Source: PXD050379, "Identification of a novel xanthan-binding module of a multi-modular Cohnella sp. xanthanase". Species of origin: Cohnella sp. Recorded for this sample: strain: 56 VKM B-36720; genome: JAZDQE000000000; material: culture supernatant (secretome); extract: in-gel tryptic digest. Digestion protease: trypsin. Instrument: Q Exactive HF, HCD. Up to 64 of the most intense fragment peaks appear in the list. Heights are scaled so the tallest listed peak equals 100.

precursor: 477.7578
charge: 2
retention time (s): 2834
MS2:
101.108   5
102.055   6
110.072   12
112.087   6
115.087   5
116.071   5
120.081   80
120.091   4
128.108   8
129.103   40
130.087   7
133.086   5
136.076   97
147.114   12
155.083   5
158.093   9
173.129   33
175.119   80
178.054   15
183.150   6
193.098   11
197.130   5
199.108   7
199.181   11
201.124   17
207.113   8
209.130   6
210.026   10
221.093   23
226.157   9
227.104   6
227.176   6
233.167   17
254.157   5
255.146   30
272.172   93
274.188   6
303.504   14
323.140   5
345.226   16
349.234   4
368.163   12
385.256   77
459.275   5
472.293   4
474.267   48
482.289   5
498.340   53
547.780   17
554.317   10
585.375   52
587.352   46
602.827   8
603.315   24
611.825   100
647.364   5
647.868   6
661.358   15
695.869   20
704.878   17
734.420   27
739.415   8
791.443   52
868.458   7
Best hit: YGFIEAVR [confident, 99%]
PTMs: none | Precursor mass error: +4.2 ppm | Intensity explained: 38% | Bond coverage: 7 of 7 | From protein: Pyridoxal 5'-phosphate synthase subunit PdxT (pdxT, A0ABT6TS31) | Location: 58-65
Fragment ions: 175.12 = y1+ | 274.19 = y2+ | 345.23 = y3+ | 474.27 = y4+ | 587.35 = y5+ | 734.42 = y6+ | 791.44 = y7+ | 221.09 = b2+ | 368.16 = b3+ | 158.09 = y1-NH3+ | 193.10 = a2+ | 102.06 = immonium E | 112.09 = immonium R-NH3 | 120.08 = immonium F | 136.08 = immonium Y